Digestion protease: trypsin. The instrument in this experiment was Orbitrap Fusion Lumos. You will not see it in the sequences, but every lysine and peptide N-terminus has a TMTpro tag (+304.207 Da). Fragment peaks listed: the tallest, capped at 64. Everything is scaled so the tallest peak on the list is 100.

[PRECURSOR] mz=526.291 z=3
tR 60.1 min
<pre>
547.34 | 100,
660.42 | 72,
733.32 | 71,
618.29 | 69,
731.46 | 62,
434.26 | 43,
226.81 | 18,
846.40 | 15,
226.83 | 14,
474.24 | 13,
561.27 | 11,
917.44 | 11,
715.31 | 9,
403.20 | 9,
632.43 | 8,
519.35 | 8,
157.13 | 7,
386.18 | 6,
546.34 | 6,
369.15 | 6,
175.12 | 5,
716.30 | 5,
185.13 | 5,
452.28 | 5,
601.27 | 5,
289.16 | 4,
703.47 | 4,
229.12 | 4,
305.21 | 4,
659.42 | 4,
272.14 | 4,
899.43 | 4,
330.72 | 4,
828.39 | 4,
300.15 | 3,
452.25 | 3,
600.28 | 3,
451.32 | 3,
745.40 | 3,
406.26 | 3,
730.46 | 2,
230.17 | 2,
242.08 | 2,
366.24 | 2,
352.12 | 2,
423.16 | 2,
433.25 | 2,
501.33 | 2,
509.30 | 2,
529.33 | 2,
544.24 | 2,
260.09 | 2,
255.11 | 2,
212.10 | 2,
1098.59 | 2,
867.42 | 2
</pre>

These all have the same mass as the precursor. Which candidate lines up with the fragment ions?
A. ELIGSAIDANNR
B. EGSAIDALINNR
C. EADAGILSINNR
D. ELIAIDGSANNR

(D)

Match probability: 0.99
Peak identities: 157.13 internal-IA-CO, 175.12 y1, 185.13 internal-IA, 229.12 internal-ID, 242.08 internal-DGS-H2O, 260.09 internal-DGS, 272.14 y2-NH3, 289.16 y2, 300.15 internal-AID, 305.21 tag ion, 386.18 y3-NH3, 403.20 y3, 406.26 a1, 434.26 b1, 474.24 y4, 519.35 a2, 529.33 b2-H2O, 544.24 y5-NH3, 547.34 b2, 561.27 y5, 600.28 y6-H2O, 601.27 y6-NH3, 618.29 y6, 632.43 a3, 660.42 b3, 703.47 a4, 715.31 y7-H2O, 716.30 y7-NH3, 731.46 b4, 733.32 y7, 828.39 y8-H2O, 846.40 y8, 899.43 y9-H2O, 917.44 y9